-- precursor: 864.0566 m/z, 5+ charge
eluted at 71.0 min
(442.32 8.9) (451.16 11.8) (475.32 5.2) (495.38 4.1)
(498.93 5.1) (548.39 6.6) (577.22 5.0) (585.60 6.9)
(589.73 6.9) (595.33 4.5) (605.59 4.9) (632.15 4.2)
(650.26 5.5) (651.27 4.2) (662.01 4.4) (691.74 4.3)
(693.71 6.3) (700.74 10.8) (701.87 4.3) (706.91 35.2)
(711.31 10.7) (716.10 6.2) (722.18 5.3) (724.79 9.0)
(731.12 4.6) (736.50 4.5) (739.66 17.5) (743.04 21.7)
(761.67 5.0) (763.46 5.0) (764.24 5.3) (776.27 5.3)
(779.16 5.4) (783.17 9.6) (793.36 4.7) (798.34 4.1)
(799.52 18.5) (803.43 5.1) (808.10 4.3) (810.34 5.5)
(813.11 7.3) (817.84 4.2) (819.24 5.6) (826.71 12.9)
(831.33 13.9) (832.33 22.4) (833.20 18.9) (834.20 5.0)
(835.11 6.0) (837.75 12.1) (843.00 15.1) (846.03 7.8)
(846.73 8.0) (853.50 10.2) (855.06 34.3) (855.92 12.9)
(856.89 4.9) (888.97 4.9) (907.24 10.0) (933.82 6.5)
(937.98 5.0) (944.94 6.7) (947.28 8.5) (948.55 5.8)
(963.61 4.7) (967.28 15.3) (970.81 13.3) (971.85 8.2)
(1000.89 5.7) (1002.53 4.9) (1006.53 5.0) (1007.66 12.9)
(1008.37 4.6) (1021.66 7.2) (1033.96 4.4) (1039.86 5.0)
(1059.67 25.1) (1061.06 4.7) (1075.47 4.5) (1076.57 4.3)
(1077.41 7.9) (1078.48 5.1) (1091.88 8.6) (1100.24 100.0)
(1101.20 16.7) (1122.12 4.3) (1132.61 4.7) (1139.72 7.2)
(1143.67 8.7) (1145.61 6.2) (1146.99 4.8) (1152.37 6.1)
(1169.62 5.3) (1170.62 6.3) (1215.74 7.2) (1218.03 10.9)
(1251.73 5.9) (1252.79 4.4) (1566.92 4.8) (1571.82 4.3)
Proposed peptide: [+304.2071]-VMSNLVEHNGVLESEAGQPQALGSSGTC[+45.9877]SSLK[+304.2071]K[+304.2071]
Reliability: 99%
Mass error: +0.8 ppm
Intensity explained: 39%
Bonds covered: 14 of 32
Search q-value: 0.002
Protein: Ribosomal RNA processing protein 1 homolog B (RRP1B, Q14684)
Position in protein: 601-633
Species: Homo sapiens
Residues whose order the peaks leave open: V1-N4, L5-V6, E7-V11, E13-A16, G17-Q18, P19-Q20, A21-L22, T27-L31
Peak identities: 451.16 y1 +K[+304.2071]; 442.32 y2++ +K[+304.2071]; 711.31 y7++; 739.66 y8++ +G; 783.17 y9++ +S; 826.71 y10++ +S; 855.06 y11++ +G; 947.28 y13++ +AL; 1152.37 y17++; 736.50 b4; 948.55 b6 +LV; 743.04 b11++; 799.52 b12++ +L; 1007.66 b16++; 1100.24 b18++ +GQ; 831.33 b5-H2O; 832.33 b5-NH3; 907.24 y21+++ or b14++; 1059.67 b7-H2O or y15++

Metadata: The material is from Homo sapiens. Streptavidin pull-down of biotinylated proteins, on-bead LysC/trypsin digestion, TMTpro 16-plex labelling, high-pH reversed-phase fractionation into 5 fractions; nanoLC C18 on Orbitrap Fusion Lumos, SPS-MS3 reporter quantitation. The sample: strain: neuroblastoma cell line expressing inducible ALK-BirA*; material: cells; extract: streptavidin pull-down of biotinylated proteins. The proteins were cleaved with trypsin. Acquisition: CID on Orbitrap Fusion Lumos. Fragments were measured at unit resolution, so match them within 0.5 m/z.